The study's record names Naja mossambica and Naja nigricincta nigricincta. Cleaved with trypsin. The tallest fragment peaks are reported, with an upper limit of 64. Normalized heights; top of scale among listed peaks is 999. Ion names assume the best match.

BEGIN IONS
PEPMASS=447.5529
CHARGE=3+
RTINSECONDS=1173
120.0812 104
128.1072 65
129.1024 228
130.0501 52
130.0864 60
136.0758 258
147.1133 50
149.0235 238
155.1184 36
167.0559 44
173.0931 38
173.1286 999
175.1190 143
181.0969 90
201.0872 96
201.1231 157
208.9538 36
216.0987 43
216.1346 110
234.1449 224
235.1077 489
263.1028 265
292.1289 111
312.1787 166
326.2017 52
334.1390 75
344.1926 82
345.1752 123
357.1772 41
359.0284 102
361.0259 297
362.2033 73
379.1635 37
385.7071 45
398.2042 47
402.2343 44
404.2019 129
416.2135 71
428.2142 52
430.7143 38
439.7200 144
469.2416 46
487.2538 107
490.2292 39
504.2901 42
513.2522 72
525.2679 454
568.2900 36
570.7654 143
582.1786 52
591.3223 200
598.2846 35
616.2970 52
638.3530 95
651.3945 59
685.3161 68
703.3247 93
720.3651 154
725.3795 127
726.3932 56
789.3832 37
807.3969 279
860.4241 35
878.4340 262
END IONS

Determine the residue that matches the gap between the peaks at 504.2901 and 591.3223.
A residue mass of 87.0320, that of serine (S), matches the observed gap of 87.0322.

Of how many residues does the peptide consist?
Residues: 12.

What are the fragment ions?
y1 175.1190
y4 504.2901
y5 591.3223
y6 720.3651
y7 807.3969
y7^2 404.2019
y8 878.4340
y8^2 439.7200
y9^2 513.2522
y10^2 570.7654
b2 201.1231
y7-H2O 789.3832
y8-H2O 860.4241
y8-H2O^2 430.7143
a2 173.1286
int DFA 334.1390
immonium F 120.0812

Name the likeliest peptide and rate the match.
TVDFASESSNKR - 99%

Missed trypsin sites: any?
Uncut after K11; total 1.

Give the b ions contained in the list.
b2.